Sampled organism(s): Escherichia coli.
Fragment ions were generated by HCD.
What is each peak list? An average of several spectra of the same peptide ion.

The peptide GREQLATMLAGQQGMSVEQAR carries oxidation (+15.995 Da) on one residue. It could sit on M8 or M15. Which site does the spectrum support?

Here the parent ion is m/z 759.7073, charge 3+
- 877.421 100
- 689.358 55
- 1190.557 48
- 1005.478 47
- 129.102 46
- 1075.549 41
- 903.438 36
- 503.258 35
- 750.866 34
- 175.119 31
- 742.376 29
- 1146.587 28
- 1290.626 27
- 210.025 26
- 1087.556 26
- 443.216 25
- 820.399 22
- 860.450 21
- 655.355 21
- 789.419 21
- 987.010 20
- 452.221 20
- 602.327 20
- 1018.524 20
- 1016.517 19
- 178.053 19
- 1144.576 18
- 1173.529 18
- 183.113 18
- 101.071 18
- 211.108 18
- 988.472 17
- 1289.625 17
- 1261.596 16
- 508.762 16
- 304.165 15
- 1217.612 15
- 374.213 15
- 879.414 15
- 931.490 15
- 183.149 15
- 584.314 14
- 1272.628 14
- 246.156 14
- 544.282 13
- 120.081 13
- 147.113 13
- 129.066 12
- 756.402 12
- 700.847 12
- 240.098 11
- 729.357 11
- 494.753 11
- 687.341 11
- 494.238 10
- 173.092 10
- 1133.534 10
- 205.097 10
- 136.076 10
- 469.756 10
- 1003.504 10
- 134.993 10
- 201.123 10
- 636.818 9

Modification at M8 explains y8 at 877.421, y9 at 1005.478 and y11 at 1190.557; modification at M15 does not. site: M8 | peptide: GREQLATM[Oxidation]LAGQQGMSVEQAR.

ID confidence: firm
Annotated peaks:
| m/z | ion |
|---|---|
| 877.421 | y8 |
| 689.358 | y6 |
| 1190.557 | y11 |
| 1005.478 | y9 |
| 903.438 | b8 |
| 503.258 | y4 |
| 175.119 | y1 |
| 1087.556 | b10 |
| 443.216 | b8-H2O++ |
| 820.399 | y7 |
| 655.355 | b6 |
| 452.221 | b8++ |
| 602.327 | y5 |
| 1016.517 | b9 |
| 1144.576 | b11 |
| 1173.529 | y11-NH3 |
| 101.071 | immonium Q |
| 1261.596 | y12 |
| 508.762 | b9++ |
| 374.213 | y3 |
| 879.414 | b17-NH3++ |
| 584.314 | b5 |
| 1272.628 | b12 |
| 246.156 | y2 |
| 544.282 | b10++ |
| 129.066 | int. AG |
| 756.402 | b7 |
| 700.847 | b13++ |
| 729.357 | b14++ |
| 494.238 | y9-H2O++ |
| 173.092 | int. AT |
| 1133.534 | y10 |
| 636.818 | b12++ |